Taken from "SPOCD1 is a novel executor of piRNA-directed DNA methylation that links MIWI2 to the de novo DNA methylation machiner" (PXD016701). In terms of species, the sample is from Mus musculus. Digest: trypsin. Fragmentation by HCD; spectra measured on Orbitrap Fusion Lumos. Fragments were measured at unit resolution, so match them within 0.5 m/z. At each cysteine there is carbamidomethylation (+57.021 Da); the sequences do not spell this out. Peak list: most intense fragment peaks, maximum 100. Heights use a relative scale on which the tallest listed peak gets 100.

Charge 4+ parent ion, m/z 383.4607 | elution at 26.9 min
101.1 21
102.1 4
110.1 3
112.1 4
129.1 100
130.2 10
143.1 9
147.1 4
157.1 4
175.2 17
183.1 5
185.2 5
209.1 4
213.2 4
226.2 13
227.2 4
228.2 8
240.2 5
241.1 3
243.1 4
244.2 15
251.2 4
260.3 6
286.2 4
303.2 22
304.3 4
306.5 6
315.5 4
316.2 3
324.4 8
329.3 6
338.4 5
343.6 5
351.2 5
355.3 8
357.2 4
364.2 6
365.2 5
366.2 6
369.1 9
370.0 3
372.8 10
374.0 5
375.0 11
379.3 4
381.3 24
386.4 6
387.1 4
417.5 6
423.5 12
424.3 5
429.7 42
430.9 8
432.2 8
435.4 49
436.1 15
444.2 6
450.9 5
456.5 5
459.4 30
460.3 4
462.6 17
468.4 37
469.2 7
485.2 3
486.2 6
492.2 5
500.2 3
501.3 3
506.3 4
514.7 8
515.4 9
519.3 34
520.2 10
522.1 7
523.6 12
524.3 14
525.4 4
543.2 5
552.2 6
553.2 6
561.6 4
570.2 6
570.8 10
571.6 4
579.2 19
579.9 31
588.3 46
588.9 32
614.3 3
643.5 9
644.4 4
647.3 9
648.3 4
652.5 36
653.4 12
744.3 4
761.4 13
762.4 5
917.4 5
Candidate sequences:
1. ENSRIAVLESGSLR	99%
PTMs: none; Chemical formula: C63H111N21O23; Calculated monoisotopic mass: 1529.8162 Da; Intensity explained: 20%; From protein: Muscle, skeletal receptor tyrosine-protein kinase (Musk, Q61006); Organism: Mus musculus; Order not fixed by the main ion series: N2-V7, L8-E9, S12-L13
Fragment assignments:
175.2 y1
226.2 b2-H2O
244.2 b2 or b4++
303.2 a3
381.3 y7++
432.2 y4
468.4 y13+++
519.3 y5
520.2 y5 isotope
579.2 b11++
761.4 y7
762.4 y7 isotope